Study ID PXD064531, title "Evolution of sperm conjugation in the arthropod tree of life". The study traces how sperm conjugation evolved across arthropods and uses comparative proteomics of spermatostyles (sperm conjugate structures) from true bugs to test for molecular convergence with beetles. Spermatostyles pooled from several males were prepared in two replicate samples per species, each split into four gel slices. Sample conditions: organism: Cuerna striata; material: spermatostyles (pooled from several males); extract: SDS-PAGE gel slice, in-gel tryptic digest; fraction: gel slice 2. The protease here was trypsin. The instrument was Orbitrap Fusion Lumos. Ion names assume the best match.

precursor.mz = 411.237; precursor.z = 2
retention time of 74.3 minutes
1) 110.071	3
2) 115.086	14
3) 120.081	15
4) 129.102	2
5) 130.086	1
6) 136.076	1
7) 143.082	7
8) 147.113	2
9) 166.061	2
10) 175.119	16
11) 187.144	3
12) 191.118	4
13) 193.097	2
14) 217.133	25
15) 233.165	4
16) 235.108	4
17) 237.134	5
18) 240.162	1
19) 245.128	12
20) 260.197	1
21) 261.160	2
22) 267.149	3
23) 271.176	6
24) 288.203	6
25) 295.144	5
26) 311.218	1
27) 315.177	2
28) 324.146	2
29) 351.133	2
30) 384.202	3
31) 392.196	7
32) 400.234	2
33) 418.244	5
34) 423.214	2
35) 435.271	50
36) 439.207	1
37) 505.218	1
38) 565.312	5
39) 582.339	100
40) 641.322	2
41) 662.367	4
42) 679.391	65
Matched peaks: 175.119 (y1 +R) | 288.203 (y2 +L) | 435.271 (y3 +F) | 582.339 (y4 +F) | 679.391 (y5 +P) | 143.082 (b2 +AA) | 271.176 (y2-17) | 418.244 (y3-17) | 565.312 (y4-17) | 662.367 (y5-17) | 115.086 (a2) | 217.133 (internal-PF-28) | 233.165 (internal-FL-28) | 245.128 (internal-PF) | 261.160 (internal-FL) | 267.149 (internal-FF-28) | 295.144 (internal-FF) | 392.196 (internal-PFF) | 120.081 (imm(F))
Proposed sequence: AAPFFLR (confident, 99%)
Formula: C41H60N10O8; Calculated mass: 820.4596 Da; Share of listed intensity explained: 88%; Bonds covered: 5 of 6; Precursor neutral mass: 820.459 Da; Residues whose order the peaks leave open: none